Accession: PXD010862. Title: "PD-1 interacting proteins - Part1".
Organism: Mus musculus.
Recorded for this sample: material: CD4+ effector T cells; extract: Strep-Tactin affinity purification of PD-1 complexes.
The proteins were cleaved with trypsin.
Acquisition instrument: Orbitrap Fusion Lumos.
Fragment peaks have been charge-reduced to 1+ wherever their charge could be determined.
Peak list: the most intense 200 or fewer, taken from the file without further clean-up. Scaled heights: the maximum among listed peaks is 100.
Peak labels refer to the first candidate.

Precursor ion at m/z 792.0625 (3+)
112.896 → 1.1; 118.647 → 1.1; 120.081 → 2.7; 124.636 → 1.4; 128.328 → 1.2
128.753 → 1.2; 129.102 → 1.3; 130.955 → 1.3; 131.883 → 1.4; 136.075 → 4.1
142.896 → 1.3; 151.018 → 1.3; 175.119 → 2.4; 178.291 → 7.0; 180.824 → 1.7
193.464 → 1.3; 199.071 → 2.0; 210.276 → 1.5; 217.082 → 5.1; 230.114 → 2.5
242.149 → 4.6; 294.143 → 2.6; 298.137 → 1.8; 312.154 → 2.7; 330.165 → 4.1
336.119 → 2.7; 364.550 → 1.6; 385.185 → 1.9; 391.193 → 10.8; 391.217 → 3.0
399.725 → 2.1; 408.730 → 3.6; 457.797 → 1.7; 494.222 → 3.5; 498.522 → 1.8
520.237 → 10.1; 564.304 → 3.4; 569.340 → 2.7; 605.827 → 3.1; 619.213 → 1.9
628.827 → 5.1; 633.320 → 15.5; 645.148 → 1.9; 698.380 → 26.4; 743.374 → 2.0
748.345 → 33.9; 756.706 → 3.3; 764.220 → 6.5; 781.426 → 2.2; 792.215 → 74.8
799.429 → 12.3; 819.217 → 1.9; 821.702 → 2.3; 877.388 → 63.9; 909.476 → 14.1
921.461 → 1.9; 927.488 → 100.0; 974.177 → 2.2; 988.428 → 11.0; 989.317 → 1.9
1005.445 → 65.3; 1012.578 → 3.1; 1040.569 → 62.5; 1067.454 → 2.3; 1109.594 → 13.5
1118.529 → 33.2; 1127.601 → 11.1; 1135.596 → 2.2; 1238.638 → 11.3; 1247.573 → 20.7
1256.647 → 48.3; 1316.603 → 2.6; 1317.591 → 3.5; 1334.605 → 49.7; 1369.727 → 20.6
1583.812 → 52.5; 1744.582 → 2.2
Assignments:
m/z 175.119: y1
m/z 391.193: y3
m/z 520.237: y4
m/z 633.320: y5
m/z 748.345: y6
m/z 877.388: y7
m/z 1005.445: y8
m/z 1118.529: y9
m/z 1247.573: y10
m/z 1334.605: y11
m/z 569.340: b4
m/z 698.380: b5
m/z 799.429: b6
m/z 927.488: b7
m/z 1040.569: b8
m/z 1127.601: b9
m/z 564.304: b9 2+
m/z 1256.647: b10
m/z 628.827: b10 2+
m/z 1369.727: b11
m/z 988.428: y8-NH3
m/z 494.222: y8-H2O 2+
m/z 1316.603: y11-H2O
m/z 781.426: b6-H2O
m/z 391.217: b6-H2O 2+
m/z 909.476: b7-H2O
m/z 1109.594: b9-H2O
m/z 1238.638: b10-H2O
m/z 1012.578: a8
m/z 199.071: internal SE-H2O
m/z 217.082: internal SE
m/z 230.114: internal TQ
m/z 242.149: internal QI
m/z 312.154: internal ISE-H2O
m/z 330.165: internal ISE
Peptide call: IRE[Carbamidomethyl]LETQISELQEDLESER
Assignment confidence: 0.30
Lower-ranked matches: [Carbamidomethyl]-IRELETQISELQEDLESER (prob. 0.30); none of these (prob. 0.40)
The doubt is over which residue is modified.